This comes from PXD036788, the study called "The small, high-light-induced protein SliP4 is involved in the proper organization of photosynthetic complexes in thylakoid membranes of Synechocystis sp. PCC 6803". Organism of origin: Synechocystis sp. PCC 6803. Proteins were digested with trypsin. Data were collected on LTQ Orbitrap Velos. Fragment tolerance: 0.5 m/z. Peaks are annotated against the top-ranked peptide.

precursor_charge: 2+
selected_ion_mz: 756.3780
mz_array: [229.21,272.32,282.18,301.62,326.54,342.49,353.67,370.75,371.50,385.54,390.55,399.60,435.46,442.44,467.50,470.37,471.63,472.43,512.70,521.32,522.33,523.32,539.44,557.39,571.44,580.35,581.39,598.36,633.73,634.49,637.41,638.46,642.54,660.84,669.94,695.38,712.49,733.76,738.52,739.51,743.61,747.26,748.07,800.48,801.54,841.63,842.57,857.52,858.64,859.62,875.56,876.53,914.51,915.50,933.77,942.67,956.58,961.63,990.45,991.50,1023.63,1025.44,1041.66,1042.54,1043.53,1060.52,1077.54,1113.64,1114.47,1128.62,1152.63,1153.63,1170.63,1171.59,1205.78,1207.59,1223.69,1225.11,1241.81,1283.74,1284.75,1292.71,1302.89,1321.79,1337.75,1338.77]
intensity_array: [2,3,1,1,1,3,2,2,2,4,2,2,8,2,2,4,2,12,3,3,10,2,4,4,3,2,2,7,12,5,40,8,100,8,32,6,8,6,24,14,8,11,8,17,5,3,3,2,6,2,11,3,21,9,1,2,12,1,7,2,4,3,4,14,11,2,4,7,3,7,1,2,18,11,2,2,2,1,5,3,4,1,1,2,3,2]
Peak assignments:
229.21: b2
435.46: y3
470.37: b5
522.33: y4
523.32: y4 13C
557.39: y9^2
580.35: b6-18
598.36: b6
637.41: y5
638.46: y5 13C
642.54: y11^2
695.38: b7-17
712.49: b7
747.26: prec-18^2
800.48: y6
801.54: y6 13C
857.52: b8-18
875.56: b8
876.53: b8 13C
914.51: y7
915.50: y7 13C
990.45: b9
991.50: b9 13C
1042.54: y8
1043.53: y8 13C
1060.52: b10-17
1077.54: b10
1113.64: y9
1114.47: y9 13C
1152.63: y10-18
1170.63: y10
1171.59: y10 13C
1207.59: b11-17
1283.74: y11
1337.75: b12
1338.77: b12 13C
Call: VELGAQNYN[+0.9840]SFLR
ID confidence: confident
PTMs: deamidation on N9 | Molecular formula: C67H102N18O22 | Monoisotopic mass: 1510.7416 Da | Precursor error: -0.1 ppm | Share of listed intensity explained: 61% | Protein's organism: Synechocystis sp. | Measured neutral mass: 1510.741 Da